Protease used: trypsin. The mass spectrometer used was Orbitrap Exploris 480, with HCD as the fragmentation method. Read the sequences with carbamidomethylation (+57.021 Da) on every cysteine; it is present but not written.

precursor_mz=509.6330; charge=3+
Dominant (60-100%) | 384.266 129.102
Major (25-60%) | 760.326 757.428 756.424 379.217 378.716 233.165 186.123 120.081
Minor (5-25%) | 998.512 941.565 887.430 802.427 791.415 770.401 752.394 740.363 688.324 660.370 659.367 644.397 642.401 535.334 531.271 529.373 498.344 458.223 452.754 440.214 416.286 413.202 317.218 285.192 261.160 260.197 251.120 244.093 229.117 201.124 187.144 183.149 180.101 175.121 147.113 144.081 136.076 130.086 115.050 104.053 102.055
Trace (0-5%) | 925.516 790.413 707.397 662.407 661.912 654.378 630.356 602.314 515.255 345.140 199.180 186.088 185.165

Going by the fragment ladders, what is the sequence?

Neutral mass 1525.877 Da (precursor m/z 509.6330, 3+).

y ladder (C-terminus first), start = water + proton (19.018):
y2 260.197: +241.179 = a gap (could be K + L/I, in either order)
y3 317.218: +57.021 = G
y4 416.286: +99.068 = V
y5 529.373: +113.087 = L/I
y6 644.397: +115.024 = D
y(n) 941.565: +297.168 = a gap of unknown composition
MH+ exceeds the last y ion by 585.32, corresponding to a gap of unknown composition

The b ions, taken from the N-terminus, build up from a proton (1.007):
b(n) 115.050: +114.043 = possibly N, or G + G
b(n) 244.093: +129.043 = E
b(n) 345.140: +101.047 = T
b(n) 458.223: +113.083 = L/I
b(n) 770.401: +312.178 = a gap of unknown composition
b(n) 998.512: +228.111 = a gap (could be D + L/I, or E + V, or M + P, in either order)

Joining the ladders at b 458.223 and y 941.565: 128.10 = K
Joining the ladders at b 770.401 and y 941.565: 184.07 = a gap (could be P + S, in either order)
Joining the ladders at b 770.401 and y 644.397: 113.09 = L/I

These singly charged ions give only part of the sequence: (114.043 Da)ETLK(184.07 Da)LDLVG(241.179 Da). I and L are not distinguished.

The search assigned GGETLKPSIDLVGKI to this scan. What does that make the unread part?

114.043 = GG (calculated 114.043)
184.07 = PS (calculated 184.085)
241.179 = KI (calculated 241.179)
The peptide's calculated mass is 1525.872 Da.

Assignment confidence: almost certain
Peak assignments: Imm-E 102.055; b(2)+ 115.050; b(3)+ 244.093; y(2)+ 260.197; y(3)+ 317.218; b(4)+ 345.140; y(4)+ 416.286; b(5)-H2O+ 440.214; b(5)+ 458.223; y(5)+ 529.373; y(10)++ 535.334; y(12)++ 642.401; y(6)+ 644.397; b(8)-H2O+ 752.394; b(8)+ 770.401; y(9)+ 941.565; b(10)+ 998.512